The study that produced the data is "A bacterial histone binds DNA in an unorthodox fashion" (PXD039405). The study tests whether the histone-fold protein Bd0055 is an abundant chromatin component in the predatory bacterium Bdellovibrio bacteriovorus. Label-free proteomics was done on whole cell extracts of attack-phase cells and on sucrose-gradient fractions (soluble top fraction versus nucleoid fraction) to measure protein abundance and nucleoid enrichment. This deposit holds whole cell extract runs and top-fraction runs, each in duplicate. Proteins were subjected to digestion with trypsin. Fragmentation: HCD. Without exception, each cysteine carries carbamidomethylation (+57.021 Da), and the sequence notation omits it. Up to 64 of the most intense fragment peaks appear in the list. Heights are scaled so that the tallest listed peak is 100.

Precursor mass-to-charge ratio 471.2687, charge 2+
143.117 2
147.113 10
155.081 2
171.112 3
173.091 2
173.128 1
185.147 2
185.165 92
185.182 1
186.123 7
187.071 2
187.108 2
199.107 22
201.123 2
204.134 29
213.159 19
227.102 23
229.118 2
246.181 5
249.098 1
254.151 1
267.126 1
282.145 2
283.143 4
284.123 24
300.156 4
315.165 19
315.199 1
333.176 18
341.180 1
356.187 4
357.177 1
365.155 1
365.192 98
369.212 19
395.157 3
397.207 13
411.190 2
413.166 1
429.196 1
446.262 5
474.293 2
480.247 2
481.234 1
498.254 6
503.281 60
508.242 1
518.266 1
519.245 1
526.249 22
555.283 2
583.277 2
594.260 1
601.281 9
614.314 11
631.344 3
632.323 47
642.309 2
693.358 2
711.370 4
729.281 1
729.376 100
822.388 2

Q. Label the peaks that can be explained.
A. 147.113 (y(1)); 204.134 (y(2)); 333.176 (y(3)); 446.262 (y(4)); 503.281 (y(5)); 632.323 (y(6)); 729.376 (y(7)); 365.192 (y(7)++); 213.159 (b(2)); 186.123 (y(2)-H2O); 187.108 (y(2)-NH3); 315.165 (y(3)-H2O); 614.314 (y(6)-H2O); 711.370 (y(7)-H2O); 356.187 (y(7)-H2O++); 185.165 (a(2)); 143.117 (GI-CO internal); 171.112 (GI internal); 187.071 (EG internal); 199.107 (PE-CO internal); 227.102 (PE internal); 282.145 (EGI-H2O internal); 284.123 (PEG internal); 300.156 (EGI internal); 357.177 (GIEG internal); 397.207 (PEGI internal); 429.196 (EGIE internal); 526.249 (PEGIE internal)

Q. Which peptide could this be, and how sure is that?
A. {"LVPEGIEGK": 0.99}

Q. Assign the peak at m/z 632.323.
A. It is y(6) at m/z 632.323: the last 6 residues (EGIEGK), charge 1+.